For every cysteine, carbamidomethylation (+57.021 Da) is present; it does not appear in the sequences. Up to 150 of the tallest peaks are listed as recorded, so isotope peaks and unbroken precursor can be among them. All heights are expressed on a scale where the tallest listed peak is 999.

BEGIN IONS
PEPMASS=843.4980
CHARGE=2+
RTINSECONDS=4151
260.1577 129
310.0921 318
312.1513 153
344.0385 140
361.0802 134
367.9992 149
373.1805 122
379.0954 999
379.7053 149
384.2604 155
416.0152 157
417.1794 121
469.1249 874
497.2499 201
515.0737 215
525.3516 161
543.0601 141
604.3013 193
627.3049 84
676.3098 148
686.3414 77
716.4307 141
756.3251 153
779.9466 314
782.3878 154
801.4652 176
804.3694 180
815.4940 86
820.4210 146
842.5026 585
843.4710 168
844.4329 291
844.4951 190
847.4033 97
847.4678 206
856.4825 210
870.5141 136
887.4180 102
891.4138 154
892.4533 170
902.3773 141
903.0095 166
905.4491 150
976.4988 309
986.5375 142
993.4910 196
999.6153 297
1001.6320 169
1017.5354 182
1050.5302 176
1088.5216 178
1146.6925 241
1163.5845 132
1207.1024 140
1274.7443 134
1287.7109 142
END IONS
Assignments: 999.6153 = y10 | 1146.6925 = y11 | 716.4307 = y7 | 1274.7443 = y12 | 815.4940 = y8
ID: IANIQFAIVAINALSK (fairly high)
Modifications: none
Chemical formula: C78H132N20O21
Theoretical neutral mass: 1684.9876 Da
Mass error: -3.6 ppm
Share of listed intensity explained: 8%
Cleavages seen: 5 of 15
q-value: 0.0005
Observed mass: 1684.981 Da

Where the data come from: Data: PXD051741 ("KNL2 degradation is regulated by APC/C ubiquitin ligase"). The sample comes from Arabidopsis thaliana. Conditions of this sample: extract: IgG bead affinity purification, in-gel tryptic digest. Proteins were subjected to digestion with trypsin. Run on maXis.